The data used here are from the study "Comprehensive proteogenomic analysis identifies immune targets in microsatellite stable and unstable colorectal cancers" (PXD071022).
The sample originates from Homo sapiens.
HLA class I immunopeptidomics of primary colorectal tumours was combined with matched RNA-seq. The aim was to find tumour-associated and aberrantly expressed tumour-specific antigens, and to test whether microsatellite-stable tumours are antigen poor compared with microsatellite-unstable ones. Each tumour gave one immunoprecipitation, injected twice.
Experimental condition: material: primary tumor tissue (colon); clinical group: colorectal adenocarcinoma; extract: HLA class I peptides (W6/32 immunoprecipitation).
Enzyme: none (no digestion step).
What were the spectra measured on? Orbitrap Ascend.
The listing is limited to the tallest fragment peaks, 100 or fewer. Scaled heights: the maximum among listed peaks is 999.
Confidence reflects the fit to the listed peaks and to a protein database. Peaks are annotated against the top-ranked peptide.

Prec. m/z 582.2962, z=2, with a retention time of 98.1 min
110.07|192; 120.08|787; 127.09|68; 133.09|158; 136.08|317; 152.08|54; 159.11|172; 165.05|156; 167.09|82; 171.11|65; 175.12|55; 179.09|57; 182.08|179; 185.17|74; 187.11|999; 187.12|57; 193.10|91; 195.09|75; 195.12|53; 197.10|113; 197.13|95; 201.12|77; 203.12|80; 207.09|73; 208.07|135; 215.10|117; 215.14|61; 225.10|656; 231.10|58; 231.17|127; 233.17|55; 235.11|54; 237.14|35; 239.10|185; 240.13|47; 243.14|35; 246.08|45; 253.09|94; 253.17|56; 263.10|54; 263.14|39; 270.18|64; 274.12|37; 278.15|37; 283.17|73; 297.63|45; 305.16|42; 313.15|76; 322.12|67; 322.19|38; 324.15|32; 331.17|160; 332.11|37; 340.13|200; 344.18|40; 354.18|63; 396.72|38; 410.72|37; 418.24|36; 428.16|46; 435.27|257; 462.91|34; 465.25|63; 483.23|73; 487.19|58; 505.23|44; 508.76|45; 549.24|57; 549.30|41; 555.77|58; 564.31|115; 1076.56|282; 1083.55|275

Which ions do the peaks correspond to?
y(2) +RF	322.19
y(3) +I	435.27
y(4) +E	564.31
y(8)	1076.56
b(2) +SH	225.10
b(3) +D	340.13
b(4) +F	487.19
y(2)-17	305.16
y(3)-17	418.24
b(2)-18	207.09
b(3)-18	322.12
a(2)	197.10
internal-DFLE	505.23
imm. H	110.07
imm. F	120.08

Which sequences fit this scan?
SHDFLEIRF
Confidence: 99%

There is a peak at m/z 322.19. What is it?
m/z 322.19 is identified as y(2), representing the last 2 residues (RF), charge 1+.